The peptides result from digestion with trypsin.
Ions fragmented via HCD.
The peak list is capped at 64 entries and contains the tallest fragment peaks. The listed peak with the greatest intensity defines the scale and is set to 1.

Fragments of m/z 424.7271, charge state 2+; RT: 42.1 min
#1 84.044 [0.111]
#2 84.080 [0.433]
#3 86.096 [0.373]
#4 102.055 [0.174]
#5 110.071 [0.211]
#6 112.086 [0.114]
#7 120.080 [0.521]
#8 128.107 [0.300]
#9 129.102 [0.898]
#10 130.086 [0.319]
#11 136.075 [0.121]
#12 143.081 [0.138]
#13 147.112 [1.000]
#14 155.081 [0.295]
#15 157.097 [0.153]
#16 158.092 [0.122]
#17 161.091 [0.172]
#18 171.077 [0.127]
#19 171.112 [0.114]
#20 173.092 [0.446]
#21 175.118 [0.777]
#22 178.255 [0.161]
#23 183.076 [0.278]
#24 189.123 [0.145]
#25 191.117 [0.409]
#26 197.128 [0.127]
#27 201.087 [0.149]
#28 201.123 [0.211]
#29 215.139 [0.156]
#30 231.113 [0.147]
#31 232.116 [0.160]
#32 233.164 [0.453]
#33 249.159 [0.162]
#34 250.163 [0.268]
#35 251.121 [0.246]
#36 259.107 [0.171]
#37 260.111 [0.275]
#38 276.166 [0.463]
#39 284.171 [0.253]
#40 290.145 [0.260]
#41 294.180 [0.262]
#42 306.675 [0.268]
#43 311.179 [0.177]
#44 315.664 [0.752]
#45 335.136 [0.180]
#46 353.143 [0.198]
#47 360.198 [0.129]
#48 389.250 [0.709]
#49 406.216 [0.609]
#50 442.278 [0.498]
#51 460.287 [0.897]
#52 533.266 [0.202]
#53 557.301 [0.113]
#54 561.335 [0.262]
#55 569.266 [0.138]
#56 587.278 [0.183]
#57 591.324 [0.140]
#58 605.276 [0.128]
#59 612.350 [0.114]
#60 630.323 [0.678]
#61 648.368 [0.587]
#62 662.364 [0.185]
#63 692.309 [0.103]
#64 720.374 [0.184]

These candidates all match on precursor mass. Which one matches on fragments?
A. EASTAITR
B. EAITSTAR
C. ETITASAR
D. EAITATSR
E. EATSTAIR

Option A.

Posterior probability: 0.99
Ion assignments: y4 at 460.29, y1 at 175.12, y3 at 389.25, y6 at 648.37, y4-H2O at 442.28, y2 at 276.17, a2 at 173.09, imm L/I at 86.10, b2-H2O at 183.08, y5 at 561.34, a1 at 102.06, b2 at 201.09, y1-NH3 at 158.09, imm R-NH3 at 112.09, imm E-H2O at 84.04